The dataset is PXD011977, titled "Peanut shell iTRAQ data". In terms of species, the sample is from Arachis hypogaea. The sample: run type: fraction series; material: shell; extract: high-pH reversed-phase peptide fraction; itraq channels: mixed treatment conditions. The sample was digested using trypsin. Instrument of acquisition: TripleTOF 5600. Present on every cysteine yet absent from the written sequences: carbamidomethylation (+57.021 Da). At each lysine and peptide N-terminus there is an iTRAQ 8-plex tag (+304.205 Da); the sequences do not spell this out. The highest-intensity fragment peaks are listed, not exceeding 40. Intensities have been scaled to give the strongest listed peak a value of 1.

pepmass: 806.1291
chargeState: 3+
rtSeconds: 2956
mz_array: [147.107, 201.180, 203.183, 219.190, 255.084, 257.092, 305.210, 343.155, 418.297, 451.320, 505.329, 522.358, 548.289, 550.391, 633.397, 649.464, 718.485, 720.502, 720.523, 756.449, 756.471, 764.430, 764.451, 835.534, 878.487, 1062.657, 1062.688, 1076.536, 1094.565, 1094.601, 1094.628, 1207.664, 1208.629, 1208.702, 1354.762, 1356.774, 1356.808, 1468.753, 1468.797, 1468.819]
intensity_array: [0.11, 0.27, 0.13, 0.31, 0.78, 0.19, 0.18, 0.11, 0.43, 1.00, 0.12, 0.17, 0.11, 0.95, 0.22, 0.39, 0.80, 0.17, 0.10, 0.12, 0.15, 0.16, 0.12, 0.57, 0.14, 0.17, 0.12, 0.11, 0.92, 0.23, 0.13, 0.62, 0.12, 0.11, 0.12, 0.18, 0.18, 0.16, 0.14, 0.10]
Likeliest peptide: LSQMNTDLFGGIDAVVK, very strong, 99%
Chemical formula: C93[13C]14H178N26[15N]2O32S; Theoretical neutral mass: 2415.3293 Da; Precursor error: +15.0 ppm; Share of listed intensity explained: 55%; Bonds covered: 14 of 16; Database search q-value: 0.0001; Measured neutral mass: 2415.365 Da
Matched peaks:
418.30 → b1
451.32 → y1
505.33 → b2
550.39 → y2
633.40 → b3
649.46 → y3
720.50 → y4
764.43 → b4
835.53 → y5
878.49 → b5
1062.66 → y8
1076.54 → b7-H2O
1094.57 → b7
1207.66 → b8
1468.75 → b11